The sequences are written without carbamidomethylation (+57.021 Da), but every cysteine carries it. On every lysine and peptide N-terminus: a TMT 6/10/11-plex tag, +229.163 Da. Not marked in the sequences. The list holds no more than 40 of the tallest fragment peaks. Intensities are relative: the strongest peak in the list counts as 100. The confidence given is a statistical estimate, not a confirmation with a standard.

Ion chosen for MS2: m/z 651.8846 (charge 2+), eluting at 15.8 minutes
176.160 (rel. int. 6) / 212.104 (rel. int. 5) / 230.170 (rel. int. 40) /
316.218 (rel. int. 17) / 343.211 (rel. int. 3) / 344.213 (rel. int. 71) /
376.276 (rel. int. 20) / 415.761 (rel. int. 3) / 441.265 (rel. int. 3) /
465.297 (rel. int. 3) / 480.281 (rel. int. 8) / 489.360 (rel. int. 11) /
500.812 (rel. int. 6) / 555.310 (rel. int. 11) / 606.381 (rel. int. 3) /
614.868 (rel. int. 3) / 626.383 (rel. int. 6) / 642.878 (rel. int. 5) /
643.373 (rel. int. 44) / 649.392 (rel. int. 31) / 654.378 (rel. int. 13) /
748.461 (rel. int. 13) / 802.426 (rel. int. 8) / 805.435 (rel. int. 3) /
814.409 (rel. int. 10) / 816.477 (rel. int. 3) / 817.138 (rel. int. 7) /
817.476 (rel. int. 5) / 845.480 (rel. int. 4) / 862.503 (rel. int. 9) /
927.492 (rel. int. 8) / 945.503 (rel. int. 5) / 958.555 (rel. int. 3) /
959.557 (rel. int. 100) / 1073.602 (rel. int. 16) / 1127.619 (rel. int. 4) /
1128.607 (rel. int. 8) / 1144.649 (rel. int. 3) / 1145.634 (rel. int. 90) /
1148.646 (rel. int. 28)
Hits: {"NPNVCLK": "high"}
Modified residues: only the fixed ones | Chemical formula: C51[13C]8H101N13[15N]2O15S | Calculated monoisotopic mass: 1301.7531 Da | Backbone bonds with an ion: 6 of 6 | Cleavage: one end was not made by the enzyme | Order not shown by the fragments: none
What each peak is: PN internal at 212.10 | whole tag at 230.17 | a1 at 316.22 | b1 at 344.21 | y1 at 376.28 | b2 at 441.27 | y6(2+) at 480.28 | y2 at 489.36 | b3 at 555.31 | a4 at 626.38 | prec-18(2+) at 642.88 | prec-17(2+) at 643.37 | y3 at 649.39 | b4 at 654.38 | y4 at 748.46 | b5 at 814.41 | y5-17 at 845.48 | y5 at 862.50 | b6 at 927.49 | y6 at 959.56

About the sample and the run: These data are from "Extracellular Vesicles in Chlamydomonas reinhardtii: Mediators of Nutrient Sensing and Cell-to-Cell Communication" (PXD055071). The biological source of the sample is Chlamydomonas reinhardtii. Sample conditions: material: extracellular vesicles from culture medium. The proteins had been digested by trypsin. The fragmentation method was HCD, and the measurements were made on Orbitrap Fusion.